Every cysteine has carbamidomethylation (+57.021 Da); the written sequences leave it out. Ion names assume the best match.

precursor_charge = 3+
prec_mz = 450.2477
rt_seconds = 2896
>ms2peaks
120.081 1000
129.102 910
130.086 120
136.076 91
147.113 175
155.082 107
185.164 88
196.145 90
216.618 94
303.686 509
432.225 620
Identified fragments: y1 = 147.113 | y4 = 432.225 | y4++ = 216.618 | y1-H2O = 129.102 | y1-NH3 = 130.086 | internal PG = 155.082 | imm F = 120.081
Best match: QLLKETGFPGMK
Match probability: 60%
Other possibilities: n/a

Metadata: Sample origin: Streptococcus mutans serotype C. The sample: material: cytoplasmic membrane; medium: Terleckyj defined medium; genotype: wild type. Digestion protease: trypsin. Instrument of acquisition: Q Exactive HF.